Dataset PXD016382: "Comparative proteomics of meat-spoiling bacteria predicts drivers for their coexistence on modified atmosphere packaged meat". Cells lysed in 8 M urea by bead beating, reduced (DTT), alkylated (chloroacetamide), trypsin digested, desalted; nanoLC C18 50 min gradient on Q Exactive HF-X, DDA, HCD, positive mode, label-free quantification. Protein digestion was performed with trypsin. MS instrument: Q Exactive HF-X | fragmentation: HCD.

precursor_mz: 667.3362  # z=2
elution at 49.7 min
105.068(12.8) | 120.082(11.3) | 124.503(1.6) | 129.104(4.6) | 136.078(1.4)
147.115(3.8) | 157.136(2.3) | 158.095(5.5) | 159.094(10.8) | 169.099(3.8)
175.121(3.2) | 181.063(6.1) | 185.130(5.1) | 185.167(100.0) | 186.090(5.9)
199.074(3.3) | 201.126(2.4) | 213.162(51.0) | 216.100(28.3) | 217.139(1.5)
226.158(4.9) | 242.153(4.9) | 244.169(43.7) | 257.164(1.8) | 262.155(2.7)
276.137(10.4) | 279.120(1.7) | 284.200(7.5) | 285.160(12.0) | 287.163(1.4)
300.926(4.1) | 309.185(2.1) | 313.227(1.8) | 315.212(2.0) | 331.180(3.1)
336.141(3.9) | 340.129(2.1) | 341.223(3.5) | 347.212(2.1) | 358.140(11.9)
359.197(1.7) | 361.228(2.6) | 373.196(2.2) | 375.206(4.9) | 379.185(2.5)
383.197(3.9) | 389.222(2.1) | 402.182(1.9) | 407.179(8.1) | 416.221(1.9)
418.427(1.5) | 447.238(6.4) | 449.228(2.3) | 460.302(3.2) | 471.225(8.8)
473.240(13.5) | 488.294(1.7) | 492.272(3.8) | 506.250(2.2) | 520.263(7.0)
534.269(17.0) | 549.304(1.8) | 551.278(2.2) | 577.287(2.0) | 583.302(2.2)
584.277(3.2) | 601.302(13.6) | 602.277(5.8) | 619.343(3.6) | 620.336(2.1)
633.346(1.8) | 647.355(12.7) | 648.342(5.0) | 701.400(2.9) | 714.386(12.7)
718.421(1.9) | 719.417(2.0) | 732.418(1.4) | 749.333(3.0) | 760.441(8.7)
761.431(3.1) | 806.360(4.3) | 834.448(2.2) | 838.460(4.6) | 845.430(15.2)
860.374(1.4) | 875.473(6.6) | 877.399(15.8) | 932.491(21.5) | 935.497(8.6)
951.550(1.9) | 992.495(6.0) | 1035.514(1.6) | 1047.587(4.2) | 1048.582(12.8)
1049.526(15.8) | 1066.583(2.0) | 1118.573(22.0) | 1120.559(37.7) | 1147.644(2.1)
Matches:
* SQWGDLLSGQSR (confidence 0.99)
Mods: none; Elemental formula: C56H88N18O20; Monoisotopic mass: 1332.6422 Da; Matched intensity: 20%; Backbone bonds with an ion: 9 of 11; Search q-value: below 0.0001; Observed mass: 1332.658 Da
What each peak is: b2 216.100, y10 1118.573, y9 932.491, y5 534.269, y6 647.355, imm. W 159.094, y7 760.441, y8 875.473, y4 447.238, y1-NH3 158.095, b2-NH3 199.074, y1 175.121, y2 262.155, y10-NH3(2+) 551.278, b3 402.182
Probably mixed in: VIAGFMIQGGDPK/2 at m/z 666.86, with y1 147.115, b2 213.162, y2 244.169, b3 284.200, b4 341.223, y3 359.197, y4 416.221, y5 473.240, b5 488.294, y6 601.302, y7 714.386, b7 732.418, y8 845.430, y9 992.495, y10 1049.526, y11 1120.559